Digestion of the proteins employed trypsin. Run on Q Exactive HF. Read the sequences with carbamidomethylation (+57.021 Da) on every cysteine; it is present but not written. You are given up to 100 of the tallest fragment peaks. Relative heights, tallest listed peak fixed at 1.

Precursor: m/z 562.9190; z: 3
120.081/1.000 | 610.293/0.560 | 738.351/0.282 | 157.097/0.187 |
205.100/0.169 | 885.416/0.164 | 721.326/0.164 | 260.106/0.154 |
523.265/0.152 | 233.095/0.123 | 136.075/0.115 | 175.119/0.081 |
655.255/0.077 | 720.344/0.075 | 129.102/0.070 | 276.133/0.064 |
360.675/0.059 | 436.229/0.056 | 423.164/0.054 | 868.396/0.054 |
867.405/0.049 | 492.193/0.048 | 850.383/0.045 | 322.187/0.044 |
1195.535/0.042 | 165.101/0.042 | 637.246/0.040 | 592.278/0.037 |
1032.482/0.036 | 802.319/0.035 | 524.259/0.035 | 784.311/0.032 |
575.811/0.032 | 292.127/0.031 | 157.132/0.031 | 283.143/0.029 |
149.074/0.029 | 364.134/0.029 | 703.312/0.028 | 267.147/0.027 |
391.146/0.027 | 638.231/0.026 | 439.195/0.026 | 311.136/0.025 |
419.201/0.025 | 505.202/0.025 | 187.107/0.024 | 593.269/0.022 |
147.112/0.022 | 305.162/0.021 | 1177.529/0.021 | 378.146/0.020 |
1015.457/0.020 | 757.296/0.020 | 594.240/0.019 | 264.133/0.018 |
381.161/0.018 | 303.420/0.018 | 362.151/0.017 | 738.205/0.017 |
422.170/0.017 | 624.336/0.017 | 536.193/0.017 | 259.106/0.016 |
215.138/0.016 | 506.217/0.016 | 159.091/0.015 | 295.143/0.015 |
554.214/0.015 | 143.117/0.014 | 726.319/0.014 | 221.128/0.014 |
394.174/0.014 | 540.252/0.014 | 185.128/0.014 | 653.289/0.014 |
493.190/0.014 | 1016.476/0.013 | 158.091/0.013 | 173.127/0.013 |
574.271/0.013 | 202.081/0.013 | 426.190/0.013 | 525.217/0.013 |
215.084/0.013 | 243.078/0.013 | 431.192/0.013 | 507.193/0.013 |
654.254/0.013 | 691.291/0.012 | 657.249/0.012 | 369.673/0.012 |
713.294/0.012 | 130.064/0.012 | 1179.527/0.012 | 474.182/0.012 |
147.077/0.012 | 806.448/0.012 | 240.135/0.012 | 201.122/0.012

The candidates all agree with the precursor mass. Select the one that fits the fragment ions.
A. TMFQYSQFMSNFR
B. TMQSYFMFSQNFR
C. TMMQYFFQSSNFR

TMMQYFFQSSNFR, option C. Matched b and y ion counts: 7 for A, 4 for B and 15 for C.

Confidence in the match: very high, 99%
What each peak is:
120.081: immonium F
136.075: immonium Y
158.091: y(1)-NH3
175.119: y(1)
202.081: internal SN
205.100: a(2)
215.084: b(2)-H2O
233.095: b(2)
260.106: internal MQ
264.133: internal QY-CO
267.147: internal FF-CO
276.133: internal FQ
283.143: internal YF-CO
292.127: internal QY
295.143: internal FF
305.162: y(2)-NH3
311.136: internal YF
322.187: y(2)
360.675: y(6)-H2O^2+
364.134: b(3)
369.673: y(6)^2+
391.146: internal MMQ
419.201: y(3)-NH3
436.229: y(3)
439.195: internal QYF
474.182: b(4)-H2O
492.193: b(4)
523.265: y(4)
592.278: y(5)-H2O
593.269: y(5)-NH3
610.293: y(5)
637.246: b(5)-H2O
638.231: b(5)-NH3
655.255: b(5)
720.344: y(6)-H2O
721.326: y(6)-NH3
738.351: y(6)
784.311: b(6)-H2O
802.319: b(6)
867.405: y(7)-H2O
868.396: y(7)-NH3
885.416: y(7)
1015.457: y(8)-NH3
1032.482: y(8)
1177.529: y(9)-H2O
1195.535: y(9)